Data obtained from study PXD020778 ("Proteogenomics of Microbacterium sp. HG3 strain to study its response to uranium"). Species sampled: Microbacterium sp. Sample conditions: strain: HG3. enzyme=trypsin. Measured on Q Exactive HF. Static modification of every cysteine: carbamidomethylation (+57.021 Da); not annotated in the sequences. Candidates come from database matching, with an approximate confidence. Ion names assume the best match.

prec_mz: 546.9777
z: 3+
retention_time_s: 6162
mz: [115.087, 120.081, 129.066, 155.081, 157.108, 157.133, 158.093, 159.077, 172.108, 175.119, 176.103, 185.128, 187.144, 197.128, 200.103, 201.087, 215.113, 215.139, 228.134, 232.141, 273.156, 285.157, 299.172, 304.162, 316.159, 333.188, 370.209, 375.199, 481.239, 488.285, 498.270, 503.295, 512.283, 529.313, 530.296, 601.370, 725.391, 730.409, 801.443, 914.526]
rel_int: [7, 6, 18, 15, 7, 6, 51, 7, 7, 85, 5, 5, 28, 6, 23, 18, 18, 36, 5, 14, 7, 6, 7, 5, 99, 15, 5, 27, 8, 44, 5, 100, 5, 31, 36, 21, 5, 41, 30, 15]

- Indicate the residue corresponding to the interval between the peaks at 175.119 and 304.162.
  The peaks are 129.043 apart, matching glutamate (E) with residue mass 129.043.

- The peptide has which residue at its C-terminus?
  Arginine, written R.

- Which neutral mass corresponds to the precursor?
  1637.911 Da, where the mass equals 3 times (m/z − 1.00728).

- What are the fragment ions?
  129.066 (b2), 157.108 (y1-H2O), 157.133 (internal-AL-CO), 158.093 (y1-NH3), 172.108 (a3), 175.119 (y1), 185.128 (internal-AL), 200.103 (b3), 201.087 (internal-AE), 228.134 (internal-LN), 285.157 (internal-NAV), 299.172 (internal-ALN), 304.162 (y2), 370.209 (internal-AALN), 375.199 (y3), 481.239 (b6-NH3), 488.285 (y4), 498.270 (b6), 601.370 (y5), 725.391 (b8), 730.409 (y6), 801.443 (y7), 914.526 (y8)

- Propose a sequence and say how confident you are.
  GAALNAVQIAEILAER
Posterior probability: 0.99
Alternative assignments: none close